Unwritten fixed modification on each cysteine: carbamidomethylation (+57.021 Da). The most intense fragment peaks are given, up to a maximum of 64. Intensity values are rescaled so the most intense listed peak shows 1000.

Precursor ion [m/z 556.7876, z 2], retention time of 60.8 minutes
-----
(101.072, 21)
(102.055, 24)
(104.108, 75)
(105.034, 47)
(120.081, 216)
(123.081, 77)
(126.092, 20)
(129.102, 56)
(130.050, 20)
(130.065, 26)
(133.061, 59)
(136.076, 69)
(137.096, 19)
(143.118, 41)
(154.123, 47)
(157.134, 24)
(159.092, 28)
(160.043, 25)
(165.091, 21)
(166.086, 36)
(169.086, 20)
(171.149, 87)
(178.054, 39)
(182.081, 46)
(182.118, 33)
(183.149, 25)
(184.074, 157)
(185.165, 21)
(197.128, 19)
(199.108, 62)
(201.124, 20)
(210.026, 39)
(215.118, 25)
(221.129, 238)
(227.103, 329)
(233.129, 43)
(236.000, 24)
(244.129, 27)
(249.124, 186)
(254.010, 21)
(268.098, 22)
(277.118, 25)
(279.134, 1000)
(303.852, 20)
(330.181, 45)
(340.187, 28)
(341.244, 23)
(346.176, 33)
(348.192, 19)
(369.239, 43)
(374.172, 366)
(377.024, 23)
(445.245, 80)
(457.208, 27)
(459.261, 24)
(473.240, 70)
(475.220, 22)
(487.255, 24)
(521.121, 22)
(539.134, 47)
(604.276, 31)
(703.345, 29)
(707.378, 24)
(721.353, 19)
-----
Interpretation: TFLPEFVPY
Confidence: 95%
Lower-ranked matches: n/a
Theoretical neutral mass: 1111.5590 Da; Precursor error: +1.5 ppm; Share of listed intensity explained: 51%; Precursor neutral mass: 1111.561 Da; Specificity: one end was not made by the enzyme; Order not shown by the fragments: T1-F2, L3-P4, E5-V7
Peak identities:
-----
(101.072, 21) "?"
(102.055, 24) "Imm-E"
(104.108, 75) "?"
(105.034, 47) "?"
(120.081, 216) "Imm-F"
(123.081, 77) "?"
(126.092, 20) "?"
(129.102, 56) "?"
(130.050, 20) "?"
(130.065, 26) "?"
(133.061, 59) "?"
(136.076, 69) "Imm-Y"
(137.096, 19) "?"
(143.118, 41) "?"
(154.123, 47) "?"
(157.134, 24) "?"
(159.092, 28) "?"
(160.043, 25) "?"
(165.091, 21) "?"
(166.086, 36) "?"
(169.086, 20) "?"
(171.149, 87) "?"
(178.054, 39) "?"
(182.081, 46) "y1"
(182.118, 33) "?"
(183.149, 25) "?"
(184.074, 157) "?"
(185.165, 21) "?"
(197.128, 19) "?"
(199.108, 62) "?"
(201.124, 20) "?"
(210.026, 39) "?"
(215.118, 25) "?"
(221.129, 238) "a2"
(227.103, 329) "?"
(233.129, 43) "?"
(236.000, 24) "?"
(244.129, 27) "?"
(249.124, 186) "b2"
(254.010, 21) "?"
(268.098, 22) "?"
(277.118, 25) "?"
(279.134, 1000) "y2"
(303.852, 20) "?"
(330.181, 45) "?"
(340.187, 28) "int. LPE"
(341.244, 23) "?"
(346.176, 33) "?"
(348.192, 19) "?"
(369.239, 43) "?"
(374.172, 366) "int. PEF"
(377.024, 23) "?"
(445.245, 80) "?"
(457.208, 27) "?"
(459.261, 24) "b4"
(473.240, 70) "int. PEFV"
(475.220, 22) "?"
(487.255, 24) "int. FLPE"
(521.121, 22) "?"
(539.134, 47) "?"
(604.276, 31) "?"
(703.345, 29) "?"
(707.378, 24) "?"
(721.353, 19) "?"
-----

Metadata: Taxon: Macrostomum lignano. Experimental condition: strain: DV1; material: tail tissue; extract: deglycosylated. Proteolysis was carried out with Lys-N. Instrument: Q Exactive (fragmentation by HCD).